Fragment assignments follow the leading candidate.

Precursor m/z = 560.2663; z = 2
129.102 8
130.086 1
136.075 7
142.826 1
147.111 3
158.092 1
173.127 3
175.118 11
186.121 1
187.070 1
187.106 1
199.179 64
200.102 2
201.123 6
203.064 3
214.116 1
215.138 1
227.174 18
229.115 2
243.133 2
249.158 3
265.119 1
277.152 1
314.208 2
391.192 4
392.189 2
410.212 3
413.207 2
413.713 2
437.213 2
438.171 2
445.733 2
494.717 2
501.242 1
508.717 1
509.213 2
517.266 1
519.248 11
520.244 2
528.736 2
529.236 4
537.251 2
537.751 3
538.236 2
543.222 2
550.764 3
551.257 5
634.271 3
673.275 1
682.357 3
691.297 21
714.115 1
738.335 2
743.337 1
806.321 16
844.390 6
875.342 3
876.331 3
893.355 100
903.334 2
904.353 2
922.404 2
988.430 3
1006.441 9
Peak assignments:
| m/z | ion |
|---|---|
| 175.118 | y1 |
| 391.192 | y3 |
| 519.248 | y4 |
| 634.271 | y5 |
| 691.297 | y6 |
| 806.321 | y7 |
| 893.355 | y8 |
| 1006.441 | y9 |
| 227.174 | b2 |
| 314.208 | b3 |
| 158.092 | y1-NH3 |
| 501.242 | y4-H2O |
| 875.342 | y8-H2O |
| 876.331 | y8-NH3 |
| 438.171 | y8-H2O(2+) |
| 988.430 | y9-H2O |
| 494.717 | y9-H2O(2+) |
| 199.179 | a2 |
| 551.257 | precursor-H2O(2+) |
| 173.127 | int. LS-CO |
| 201.123 | int. LS |
| 203.064 | int. SD |
Plausible peptides:
1. LLSDGDQSER - 99%
Calculated monoisotopic mass: 1118.5204 Da; Cleavages seen: 8 of 9; Taxon: Caenorhabditis elegans; Measured neutral mass: 1118.518 Da; Residues whose order the peaks leave open: S8-E9

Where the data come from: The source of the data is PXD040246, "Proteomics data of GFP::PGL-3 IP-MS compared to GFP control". Sample from Caenorhabditis elegans. Immunoprecipitation-mass spectrometry was used to identify protein components of PGL granules in heat-stressed Caenorhabditis elegans embryos. GFP::PGL-3 was pulled down with GFP-Trap beads from extracts of embryos grown at 26 °C and compared with a GFP-only control pull-down. Recorded for this sample: material: embryos; treatment: heat stress (26 °C); extract: GFP-Trap immunoprecipitation. Cleaved with trypsin. Spectra were acquired by HCD fragmentation; the instrument was Orbitrap Exploris 480.